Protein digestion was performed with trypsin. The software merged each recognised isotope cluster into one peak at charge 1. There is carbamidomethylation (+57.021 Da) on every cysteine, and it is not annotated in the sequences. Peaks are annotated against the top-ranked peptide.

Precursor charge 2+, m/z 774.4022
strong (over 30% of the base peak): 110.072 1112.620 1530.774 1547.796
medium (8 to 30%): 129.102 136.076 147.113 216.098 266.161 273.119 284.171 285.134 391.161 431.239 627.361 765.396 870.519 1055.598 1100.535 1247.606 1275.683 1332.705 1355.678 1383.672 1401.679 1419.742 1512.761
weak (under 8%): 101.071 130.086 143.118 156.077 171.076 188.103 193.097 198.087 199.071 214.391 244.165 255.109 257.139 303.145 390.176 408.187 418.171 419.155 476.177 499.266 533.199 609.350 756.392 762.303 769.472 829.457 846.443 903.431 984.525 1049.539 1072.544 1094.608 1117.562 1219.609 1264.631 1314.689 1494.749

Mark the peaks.
101.071: a1
110.072: H immonium
129.102: y1-H2O
130.086: y1-NH3
136.076: Y immonium
147.113: y1
188.103: a2
198.087: b2-H2O
199.071: b2-NH3
216.098: b2
255.109: b3-H2O
257.139: internal-FH-CO
266.161: y2-H2O
273.119: b3
284.171: y2
285.134: internal-FH
418.171: b4-H2O
419.155: b4-NH3
431.239: y3
476.177: b5-NH3
533.199: b6-NH3
762.303: b8-NH3
765.396: precursor-H2O²⁺
769.472: y6
870.519: y7
1055.598: y9
1094.608: y10-H2O
1100.535: b11-NH3
1112.620: y10
1117.562: b11
1247.606: b12-NH3
1264.631: b12
1275.683: y11
1314.689: y12-H2O
1332.705: y12
1383.672: b13-H2O
1401.679: b13
1419.742: y13
1547.796: precursor

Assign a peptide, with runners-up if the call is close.
QSGYGGQTKPIFHK
Assignment confidence: very strong

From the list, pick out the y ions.
y1, y2, y3, y6, y7, y9, y10, y11, y12 and y13.

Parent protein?
60S ribosomal protein L44-like (LOC104219623, A0A1U7VKU7, Nicotiana sylvestris), residues 70 to 83.